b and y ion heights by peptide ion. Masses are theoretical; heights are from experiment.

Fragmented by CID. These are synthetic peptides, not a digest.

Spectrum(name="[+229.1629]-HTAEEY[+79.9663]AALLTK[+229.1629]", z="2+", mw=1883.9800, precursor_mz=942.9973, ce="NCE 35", ions=[(367.229, 360, "b1"), (376.276, 1000, "y1"), (423.287, 20, "y6(2+)"), (468.277, 290, "b2"), (477.323, 1000, "y2"), (520.718, 70, "b6(2+)"), (539.314, 410, "b3"), (544.801, 20, "y7(2+)"), (556.237, 130, "b7(2+)"), (590.407, 1000, "y3"), (591.755, 270, "b8(2+)"), (609.323, 40, "y8(2+)"), (648.297, 30, "b9(2+)"), (668.357, 690, "b4"), (673.844, 40, "y9(2+)"), (703.492, 680, "y4"), (704.839, 320, "b10(2+)"), (709.362, 40, "y10(2+)"), (755.363, 120, "b11(2+)"), (759.886, 80, "y11(2+)"), (774.529, 440, "y5"), (797.399, 610, "b5"), (845.566, 540, "y6"), (1040.429, 400, "b6"), (1088.595, 450, "y7"), (1111.466, 380, "b7"), (1182.503, 510, "b8"), (1217.638, 170, "y8"), (1295.587, 830, "b9"), (1346.681, 50, "y9"), (1408.671, 740, "b10"), (1417.718, 590, "y10"), (1509.719, 220, "b11"), (1518.765, 530, "y11")])

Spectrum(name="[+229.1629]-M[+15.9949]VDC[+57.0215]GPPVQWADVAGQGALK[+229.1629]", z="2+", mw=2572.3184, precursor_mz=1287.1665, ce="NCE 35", ions=[(376.276, 154, "y1"), (489.360, 154, "y2"), (560.397, 77, "y3"), (591.301, 231, "b3"), (617.418, 308, "y4"), (745.477, 231, "y5"), (802.498, 539, "y6"), (808.353, 154, "b5"), (873.536, 461, "y7"), (883.494, 154, "y15(2+)"), (972.604, 1000, "y8"), (1087.631, 385, "y9"), (1101.527, 154, "b8"), (1158.668, 385, "y10"), (1229.586, 154, "b9"), (1344.747, 308, "y11"), (1472.806, 154, "y12"), (1486.702, 77, "b11"), (1601.729, 231, "b12"), (1700.797, 77, "b13"), (1765.980, 231, "y15"), (1771.834, 77, "b14"), (1823.001, 77, "y16"), (1983.032, 231, "y17")])

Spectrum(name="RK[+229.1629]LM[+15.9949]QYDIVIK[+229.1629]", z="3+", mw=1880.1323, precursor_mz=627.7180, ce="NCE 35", ions=[(245.184, 10, "y2(2+)"), (376.276, 150, "y1"), (489.360, 490, "y2"), (490.305, 150, "y6(2+)"), (514.366, 20, "b2"), (533.307, 10, "b6(2+)"), (554.334, 90, "y7(2+)"), (588.428, 210, "y3"), (590.821, 20, "b7(2+)"), (684.394, 10, "y9(2+)"), (696.897, 890, "b9(2+)"), (701.512, 20, "y4"), (753.439, 130, "b10(2+)"), (774.486, 60, "b4"), (863.023, 1000, "y10(2+)")])

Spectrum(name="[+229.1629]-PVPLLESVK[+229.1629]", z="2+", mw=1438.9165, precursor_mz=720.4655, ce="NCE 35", ions=[(327.223, 20, "b1"), (376.276, 220, "y1"), (426.291, 480, "b2"), (475.344, 50, "y2"), (507.823, 10, "y7(2+)"), (523.344, 30, "b3"), (557.358, 20, "y8(2+)"), (562.376, 210, "y3"), (636.428, 140, "b4"), (691.419, 320, "y4"), (749.512, 90, "b5"), (804.503, 140, "y5"), (878.555, 140, "b6"), (917.587, 40, "y6"), (965.587, 70, "b7"), (1014.640, 1000, "y7"), (1064.655, 60, "b8"), (1113.708, 50, "y8")])